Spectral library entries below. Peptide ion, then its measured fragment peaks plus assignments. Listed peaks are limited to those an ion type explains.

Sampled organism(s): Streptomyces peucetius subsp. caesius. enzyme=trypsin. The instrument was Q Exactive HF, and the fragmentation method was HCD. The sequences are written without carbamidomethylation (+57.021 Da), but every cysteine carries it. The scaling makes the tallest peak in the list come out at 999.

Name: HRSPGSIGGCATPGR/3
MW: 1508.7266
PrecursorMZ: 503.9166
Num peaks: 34
110.0717 180 immonium H
133.0433 204 immonium C(cam)
143.1186 79 internal IG-CO
171.1143 62 internal IG
175.1192 213 y1
232.1407 78 y2
268.1398 127 b5²⁺
275.0816 73 internal GGC
277.1409 128 b2-NH3
294.1674 130 b2
302.6516 291 b6-H2O²⁺
311.6566 472 b6²⁺
312.1659 323 y3-NH3
329.1929 526 y3
331.1569 101 y6²⁺
368.1990 168 b7²⁺
381.2003 92 b3
396.7104 64 b8²⁺
416.2153 73 b9-H2O²⁺
425.2197 72 b9²⁺
430.2420 424 y4
483.2667 167 y5-H2O
501.2794 585 y5
535.2712 157 b5
594.3124 91 a6
604.2959 656 b6-H2O
622.3066 470 b6
661.3091 244 y6
707.3943 291 a7
718.3331 372 y7
735.3843 107 b7
775.3520 999 y8
792.4101 92 b8
849.4375 152 b9
Estimated probability: 0.99

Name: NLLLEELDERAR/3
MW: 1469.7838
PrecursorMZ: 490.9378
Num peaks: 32
102.0552 53 immonium E
112.0873 65 immonium R-NH3
158.0934 46 y1-NH3
175.1191 362 y1
199.1808 258 internal LL-CO
200.1396 949 a2
201.1235 48 internal LD-CO
201.6329 60 y3²⁺
215.1393 114 internal LE-CO
227.1767 141 internal LL
228.1343 263 b2
229.1169 42 internal LD
243.1348 120 internal LE
246.1559 107 y2
257.1453 45 y4-H2O²⁺
266.1538 559 y4²⁺
341.2189 137 b3
372.1798 54 internal LEE
380.2103 156 y6²⁺
402.2574 85 y3
435.7241 73 y7-H2O²⁺
444.7320 228 y7²⁺
500.2446 50 y8-H2O²⁺
509.2524 259 y8²⁺
514.2714 61 y4-NH3
531.3034 163 y4
565.7941 683 y9²⁺
622.3362 999 y10²⁺
629.2985 53 y5-NH3
678.8833 42 y11²⁺
871.4261 70 y7-NH3
1000.4772 127 y8-NH3
Estimated probability: 0.99